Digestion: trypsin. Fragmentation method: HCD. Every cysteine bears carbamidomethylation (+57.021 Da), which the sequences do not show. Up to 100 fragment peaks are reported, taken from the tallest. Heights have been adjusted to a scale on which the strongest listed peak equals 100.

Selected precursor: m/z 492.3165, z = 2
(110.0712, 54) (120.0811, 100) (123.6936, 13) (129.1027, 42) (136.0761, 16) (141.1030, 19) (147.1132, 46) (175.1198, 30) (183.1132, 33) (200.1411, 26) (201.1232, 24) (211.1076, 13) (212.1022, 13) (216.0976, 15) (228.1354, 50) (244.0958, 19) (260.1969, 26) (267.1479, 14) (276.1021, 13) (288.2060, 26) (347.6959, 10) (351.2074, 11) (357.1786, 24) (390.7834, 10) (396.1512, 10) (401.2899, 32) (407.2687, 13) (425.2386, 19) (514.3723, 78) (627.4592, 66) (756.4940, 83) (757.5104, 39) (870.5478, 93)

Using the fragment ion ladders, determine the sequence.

Converting the precursor at m/z 492.3165 (2+) to neutral mass gives 982.618 Da.

The y series goes from the C-terminus, and its starting value is water plus a proton (19.018):
y1 175.1198: +156.1020 = R
y2 288.2060: +113.0862 = L/I
y3 401.2899: +113.0839 = L/I
y4 514.3723: +113.0824 = L/I
y5 627.4592: +113.0869 = L/I
y6 756.4940: +129.0348 = E
y7 870.5478: +114.0538 = N
Interval from the last y ion to the full peptide (MH+): 113.08 = L/I

b ions read from the N-terminal end; the starting point is a proton (1.007):
b2 228.1354: +227.1281 = a gap consistent with A + R, or L/I + N, or Q + V
b3 357.1786: +129.0432 = E

So the match is INELLILR, and its mass works out to 982.618 Da. The masses do not tell L from I, so that choice is not read from the ladders.

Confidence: high
Fragment annotation: 175.1198 (y1); 200.1411 (a2); 211.1076 (b2-NH3); 216.0976 (internal NE-CO); 228.1354 (b2); 244.0958 (internal NE); 288.2060 (y2); 357.1786 (b3); 401.2899 (y3); 514.3723 (y4); 627.4592 (y5); 756.4940 (y6); 870.5478 (y7)